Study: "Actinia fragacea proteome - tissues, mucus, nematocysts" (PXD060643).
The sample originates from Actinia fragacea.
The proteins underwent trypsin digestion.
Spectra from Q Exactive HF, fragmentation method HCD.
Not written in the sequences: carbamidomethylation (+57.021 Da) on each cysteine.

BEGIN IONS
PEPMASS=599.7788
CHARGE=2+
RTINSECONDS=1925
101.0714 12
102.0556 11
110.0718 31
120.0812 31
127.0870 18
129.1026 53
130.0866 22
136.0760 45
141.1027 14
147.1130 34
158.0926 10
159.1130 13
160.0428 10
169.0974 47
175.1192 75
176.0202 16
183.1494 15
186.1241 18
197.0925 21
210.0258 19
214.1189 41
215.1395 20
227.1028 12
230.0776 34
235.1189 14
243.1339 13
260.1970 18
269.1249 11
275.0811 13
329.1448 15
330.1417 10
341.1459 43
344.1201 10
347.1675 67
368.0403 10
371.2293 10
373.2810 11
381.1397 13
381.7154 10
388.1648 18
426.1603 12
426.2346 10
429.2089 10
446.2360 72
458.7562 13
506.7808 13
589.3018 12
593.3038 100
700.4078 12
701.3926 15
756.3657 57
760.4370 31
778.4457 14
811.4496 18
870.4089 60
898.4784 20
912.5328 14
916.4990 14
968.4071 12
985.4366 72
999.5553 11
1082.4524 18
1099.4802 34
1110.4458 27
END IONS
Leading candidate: VNDNYFVGDR
Probability: 99%
Other candidates: none in contention
Modified residues: none
Molecular formula: C52H75N15O18
Error: +1.3 ppm
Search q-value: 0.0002
Protein match: Uncharacterized protein LOC116300933 (LOC116300933, A0A6P8IGG1)
Residues whose order the peaks leave open: G8-D9
Fragment assignments: 175.12 = y1, 347.17 = y3, 446.24 = y4, 593.30 = y5, 756.37 = y6, 870.41 = y7, 985.44 = y8, 1099.48 = y9, 214.12 = b2, 329.14 = b3, 158.09 = y1-NH3, 330.14 = y3-NH3, 429.21 = y4-NH3, 968.41 = y8-NH3, 1082.45 = y9-NH3, 197.09 = b2-NH3, 426.16 = b4-NH3, 186.12 = a2, 230.08 = internal ND, 344.12 = internal NDN, 120.08 = imm(F), 136.08 = imm(Y)